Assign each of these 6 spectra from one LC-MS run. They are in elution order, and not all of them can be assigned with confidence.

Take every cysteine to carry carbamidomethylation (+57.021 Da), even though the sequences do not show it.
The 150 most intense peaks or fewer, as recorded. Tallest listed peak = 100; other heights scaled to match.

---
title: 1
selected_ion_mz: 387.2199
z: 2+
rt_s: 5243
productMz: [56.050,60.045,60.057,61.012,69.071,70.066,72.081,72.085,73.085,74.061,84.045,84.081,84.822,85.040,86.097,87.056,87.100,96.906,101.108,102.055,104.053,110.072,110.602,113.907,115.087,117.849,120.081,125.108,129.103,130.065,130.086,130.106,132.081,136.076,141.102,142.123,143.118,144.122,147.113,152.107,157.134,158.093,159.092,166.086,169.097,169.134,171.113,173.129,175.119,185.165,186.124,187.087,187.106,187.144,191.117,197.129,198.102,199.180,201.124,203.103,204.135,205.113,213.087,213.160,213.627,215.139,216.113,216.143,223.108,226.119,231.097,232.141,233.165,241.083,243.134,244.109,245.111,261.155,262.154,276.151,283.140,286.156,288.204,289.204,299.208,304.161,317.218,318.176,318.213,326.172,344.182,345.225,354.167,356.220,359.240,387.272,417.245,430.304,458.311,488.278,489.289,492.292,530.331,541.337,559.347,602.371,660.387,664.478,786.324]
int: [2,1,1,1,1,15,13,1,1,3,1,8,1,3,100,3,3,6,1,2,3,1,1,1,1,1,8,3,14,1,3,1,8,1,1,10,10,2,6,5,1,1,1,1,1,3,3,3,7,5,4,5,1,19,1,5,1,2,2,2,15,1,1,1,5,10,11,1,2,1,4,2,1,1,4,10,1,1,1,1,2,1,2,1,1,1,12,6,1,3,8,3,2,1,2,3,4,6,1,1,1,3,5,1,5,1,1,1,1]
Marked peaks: 147.113 is y1 +K; 261.155 is y2 +N; 318.176 is y3 +G; 417.245 is y4 +V; 530.331 is y5 +L; 244.109 is b2 +GW; 129.103 is y1-H2O; 130.086 is y1-NH3; 216.113 is a2; 72.081 is V immonium; 84.081 is K-NH3 immonium; 86.097 is L/I immonium; 87.056 is N immonium; 101.108 is K immonium; 159.092 is W immonium; 73.085 is V immonium 13C; 87.100 is L/I immonium 13C; 130.106 is y1-H2O 13C; 245.111 is b2 13C
Likeliest peptide: GWLVGNK, 65%; alternatively none of these, 35%

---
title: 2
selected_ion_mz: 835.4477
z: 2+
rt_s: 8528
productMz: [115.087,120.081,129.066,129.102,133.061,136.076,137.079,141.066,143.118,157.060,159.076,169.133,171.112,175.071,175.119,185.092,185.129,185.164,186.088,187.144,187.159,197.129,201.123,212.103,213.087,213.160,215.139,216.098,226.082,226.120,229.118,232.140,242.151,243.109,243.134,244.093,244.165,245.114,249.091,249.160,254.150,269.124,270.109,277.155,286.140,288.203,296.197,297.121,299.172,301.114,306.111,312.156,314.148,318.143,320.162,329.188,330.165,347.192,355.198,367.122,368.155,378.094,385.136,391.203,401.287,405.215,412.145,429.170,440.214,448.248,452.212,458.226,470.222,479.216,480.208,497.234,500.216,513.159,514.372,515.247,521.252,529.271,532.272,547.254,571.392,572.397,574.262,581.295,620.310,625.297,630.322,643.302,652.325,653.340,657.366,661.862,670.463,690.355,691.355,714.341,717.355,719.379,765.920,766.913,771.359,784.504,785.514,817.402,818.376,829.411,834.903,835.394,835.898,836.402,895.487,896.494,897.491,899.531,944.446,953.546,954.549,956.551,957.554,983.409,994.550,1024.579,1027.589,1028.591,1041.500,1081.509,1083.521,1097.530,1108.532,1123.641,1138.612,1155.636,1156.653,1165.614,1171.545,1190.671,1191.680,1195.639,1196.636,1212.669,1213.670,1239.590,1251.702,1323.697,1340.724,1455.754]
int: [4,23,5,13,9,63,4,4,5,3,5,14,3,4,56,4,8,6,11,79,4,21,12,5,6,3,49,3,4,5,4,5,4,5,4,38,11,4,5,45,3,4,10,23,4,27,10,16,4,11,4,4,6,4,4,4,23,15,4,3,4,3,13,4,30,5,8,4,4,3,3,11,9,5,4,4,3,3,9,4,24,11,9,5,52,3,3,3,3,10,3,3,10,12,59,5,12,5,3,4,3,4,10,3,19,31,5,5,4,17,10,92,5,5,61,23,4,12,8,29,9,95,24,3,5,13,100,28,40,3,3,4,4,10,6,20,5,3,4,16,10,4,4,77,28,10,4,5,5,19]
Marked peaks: 175.119 is y1 +R; 529.271 is y4 +PEQ; 630.322 is y5 +T; 953.546 is y8 +PIL; 1024.579 is y9 +A; 1123.641 is y10 +V; 1251.702 is y11 +Q; 249.091 is b2 +M[Oxidation]T; 306.111 is b3 +G; 547.254 is b5 +LQ; 717.355 is b7 +VA; 185.092 is b2-CH4SO; 355.198 is b4-CH4SO; 954.549 is y8 13C
Likeliest peptide: M[Oxidation]TGLQVAPILTPEQR, 25%; alternatively none of these, 75%

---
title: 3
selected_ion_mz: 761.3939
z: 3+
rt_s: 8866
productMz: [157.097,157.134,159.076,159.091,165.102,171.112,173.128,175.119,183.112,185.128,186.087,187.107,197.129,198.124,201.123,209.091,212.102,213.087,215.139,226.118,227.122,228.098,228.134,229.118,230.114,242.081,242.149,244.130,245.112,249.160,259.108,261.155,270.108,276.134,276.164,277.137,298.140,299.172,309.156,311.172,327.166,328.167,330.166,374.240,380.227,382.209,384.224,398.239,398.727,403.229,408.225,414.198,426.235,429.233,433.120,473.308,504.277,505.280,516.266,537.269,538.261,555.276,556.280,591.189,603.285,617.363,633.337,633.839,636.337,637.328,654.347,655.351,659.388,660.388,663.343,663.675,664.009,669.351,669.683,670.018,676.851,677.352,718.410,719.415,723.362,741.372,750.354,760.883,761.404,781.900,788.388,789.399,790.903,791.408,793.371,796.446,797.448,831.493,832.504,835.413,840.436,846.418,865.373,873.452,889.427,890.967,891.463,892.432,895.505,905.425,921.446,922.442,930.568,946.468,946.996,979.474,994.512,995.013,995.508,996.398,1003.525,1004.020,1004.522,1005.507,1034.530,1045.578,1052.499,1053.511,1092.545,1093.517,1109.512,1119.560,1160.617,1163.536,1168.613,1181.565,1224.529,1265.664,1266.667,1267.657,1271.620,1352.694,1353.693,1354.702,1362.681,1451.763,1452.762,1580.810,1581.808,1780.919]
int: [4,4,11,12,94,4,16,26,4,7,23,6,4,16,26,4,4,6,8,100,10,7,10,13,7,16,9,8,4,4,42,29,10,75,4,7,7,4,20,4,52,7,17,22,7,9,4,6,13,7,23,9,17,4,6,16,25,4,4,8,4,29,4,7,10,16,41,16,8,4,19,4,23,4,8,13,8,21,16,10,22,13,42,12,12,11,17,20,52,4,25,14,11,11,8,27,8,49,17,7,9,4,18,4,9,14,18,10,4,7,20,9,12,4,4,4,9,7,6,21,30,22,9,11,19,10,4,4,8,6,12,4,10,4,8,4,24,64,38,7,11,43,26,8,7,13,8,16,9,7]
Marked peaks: none made
Likeliest peptide: none found

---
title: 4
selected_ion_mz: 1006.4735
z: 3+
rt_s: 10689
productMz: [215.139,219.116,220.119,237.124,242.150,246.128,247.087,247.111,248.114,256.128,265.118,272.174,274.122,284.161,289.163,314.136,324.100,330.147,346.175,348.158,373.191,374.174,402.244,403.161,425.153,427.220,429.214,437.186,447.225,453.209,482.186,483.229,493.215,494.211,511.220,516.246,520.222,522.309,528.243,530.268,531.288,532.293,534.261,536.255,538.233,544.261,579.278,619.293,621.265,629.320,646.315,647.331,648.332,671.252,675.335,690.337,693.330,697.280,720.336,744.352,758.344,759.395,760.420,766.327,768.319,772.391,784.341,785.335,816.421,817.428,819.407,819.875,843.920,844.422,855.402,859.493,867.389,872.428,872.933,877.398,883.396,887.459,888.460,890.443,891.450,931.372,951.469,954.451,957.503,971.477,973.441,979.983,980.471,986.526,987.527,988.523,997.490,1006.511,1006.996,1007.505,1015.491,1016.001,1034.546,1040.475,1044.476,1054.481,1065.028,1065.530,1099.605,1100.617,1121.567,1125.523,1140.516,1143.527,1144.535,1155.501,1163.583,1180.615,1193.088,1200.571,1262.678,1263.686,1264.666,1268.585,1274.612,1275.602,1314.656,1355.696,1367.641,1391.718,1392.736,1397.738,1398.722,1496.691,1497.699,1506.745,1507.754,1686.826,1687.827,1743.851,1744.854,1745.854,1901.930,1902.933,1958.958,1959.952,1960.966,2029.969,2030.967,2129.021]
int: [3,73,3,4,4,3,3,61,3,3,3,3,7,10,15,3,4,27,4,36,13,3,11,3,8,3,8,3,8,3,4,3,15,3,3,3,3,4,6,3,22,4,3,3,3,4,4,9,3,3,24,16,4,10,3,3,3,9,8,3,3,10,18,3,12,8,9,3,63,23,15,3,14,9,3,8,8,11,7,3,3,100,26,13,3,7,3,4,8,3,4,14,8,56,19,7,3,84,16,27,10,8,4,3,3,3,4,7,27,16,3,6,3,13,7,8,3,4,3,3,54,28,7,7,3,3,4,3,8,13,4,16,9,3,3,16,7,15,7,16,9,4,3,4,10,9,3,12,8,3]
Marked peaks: none made
Likeliest peptide: unknown

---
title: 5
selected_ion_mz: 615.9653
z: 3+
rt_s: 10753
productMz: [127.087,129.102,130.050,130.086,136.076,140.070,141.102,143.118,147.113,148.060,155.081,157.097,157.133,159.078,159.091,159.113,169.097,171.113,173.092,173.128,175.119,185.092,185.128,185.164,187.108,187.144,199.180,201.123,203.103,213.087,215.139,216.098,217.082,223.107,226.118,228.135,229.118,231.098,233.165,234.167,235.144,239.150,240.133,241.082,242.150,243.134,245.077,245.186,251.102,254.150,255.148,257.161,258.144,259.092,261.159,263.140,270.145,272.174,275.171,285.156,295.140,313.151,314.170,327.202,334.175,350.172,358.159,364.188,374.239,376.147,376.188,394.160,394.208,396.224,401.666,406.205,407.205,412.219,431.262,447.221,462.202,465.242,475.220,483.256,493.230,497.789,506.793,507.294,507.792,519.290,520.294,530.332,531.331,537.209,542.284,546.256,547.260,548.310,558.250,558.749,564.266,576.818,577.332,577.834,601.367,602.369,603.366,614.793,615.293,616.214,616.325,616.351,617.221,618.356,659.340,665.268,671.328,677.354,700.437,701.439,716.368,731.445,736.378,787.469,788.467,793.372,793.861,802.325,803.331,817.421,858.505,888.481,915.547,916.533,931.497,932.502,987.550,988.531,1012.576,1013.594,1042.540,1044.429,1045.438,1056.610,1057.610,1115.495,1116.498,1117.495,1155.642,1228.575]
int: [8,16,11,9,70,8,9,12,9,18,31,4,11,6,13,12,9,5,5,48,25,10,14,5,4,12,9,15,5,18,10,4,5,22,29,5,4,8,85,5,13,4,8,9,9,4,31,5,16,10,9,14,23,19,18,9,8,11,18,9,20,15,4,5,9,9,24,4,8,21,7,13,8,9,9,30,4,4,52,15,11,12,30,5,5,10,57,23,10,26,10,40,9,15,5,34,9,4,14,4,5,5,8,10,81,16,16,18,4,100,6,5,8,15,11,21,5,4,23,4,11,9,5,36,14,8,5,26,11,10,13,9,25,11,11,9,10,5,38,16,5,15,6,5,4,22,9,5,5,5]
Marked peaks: none made
Likeliest peptide: none found
Some peaks fit a peptide that may have been co-isolated: ETYVALGTPGASVAVGVQK (3+), giving 147.113 is y1; 231.098 is b2; 275.171 is y2; 374.239 is y3; 394.160 is b3; 431.262 is y4; 493.230 is b4; 530.332 is y5; 564.266 is b5; 601.367 is y6; 677.354 is b6; 700.437 is y7; 787.469 is y8; 858.505 is y9; 1012.576 is y11

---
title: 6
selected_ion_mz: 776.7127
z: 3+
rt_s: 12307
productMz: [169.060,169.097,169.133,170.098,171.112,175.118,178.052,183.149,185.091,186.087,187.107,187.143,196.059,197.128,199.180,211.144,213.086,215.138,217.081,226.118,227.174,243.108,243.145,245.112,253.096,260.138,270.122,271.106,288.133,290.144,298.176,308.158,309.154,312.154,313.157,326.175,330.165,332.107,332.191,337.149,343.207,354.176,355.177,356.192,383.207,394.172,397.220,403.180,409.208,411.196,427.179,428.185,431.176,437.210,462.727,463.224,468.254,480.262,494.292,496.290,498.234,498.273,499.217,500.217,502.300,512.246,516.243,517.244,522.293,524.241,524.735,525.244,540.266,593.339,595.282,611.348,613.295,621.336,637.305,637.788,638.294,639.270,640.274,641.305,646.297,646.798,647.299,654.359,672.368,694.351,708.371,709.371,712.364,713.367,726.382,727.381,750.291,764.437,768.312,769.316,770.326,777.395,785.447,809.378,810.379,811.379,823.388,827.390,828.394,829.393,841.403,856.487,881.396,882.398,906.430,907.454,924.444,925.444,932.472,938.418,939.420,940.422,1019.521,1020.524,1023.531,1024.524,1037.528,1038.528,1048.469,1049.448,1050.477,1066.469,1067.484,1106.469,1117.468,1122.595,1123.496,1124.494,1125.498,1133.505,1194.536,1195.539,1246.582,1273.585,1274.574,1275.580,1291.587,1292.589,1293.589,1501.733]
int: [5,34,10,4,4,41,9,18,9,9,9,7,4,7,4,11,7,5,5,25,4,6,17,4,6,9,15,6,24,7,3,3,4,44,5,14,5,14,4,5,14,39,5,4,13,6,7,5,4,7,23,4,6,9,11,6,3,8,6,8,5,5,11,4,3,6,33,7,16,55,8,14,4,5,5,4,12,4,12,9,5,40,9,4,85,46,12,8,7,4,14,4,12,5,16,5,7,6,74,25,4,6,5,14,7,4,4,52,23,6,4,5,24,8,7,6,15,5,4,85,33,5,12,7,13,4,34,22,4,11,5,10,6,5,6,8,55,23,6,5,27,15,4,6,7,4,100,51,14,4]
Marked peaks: none made
Likeliest peptide: no peptide assigned

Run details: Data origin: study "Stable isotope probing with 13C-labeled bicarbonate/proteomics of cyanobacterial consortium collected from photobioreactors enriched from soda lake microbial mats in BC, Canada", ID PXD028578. The analysed material came from Phormidium sp. OSCR. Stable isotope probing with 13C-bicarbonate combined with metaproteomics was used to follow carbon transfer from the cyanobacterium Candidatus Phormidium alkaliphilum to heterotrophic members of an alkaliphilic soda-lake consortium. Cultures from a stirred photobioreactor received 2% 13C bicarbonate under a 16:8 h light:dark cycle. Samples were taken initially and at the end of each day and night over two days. Sample conditions: material: cell pellet; treatment: 13C-bicarbonate (2% 13C); setting: stirred photobioreactor, 16:8 h light:dark. The proteins were cleaved with trypsin. MS instrument: Q Exactive | fragmentation: HCD.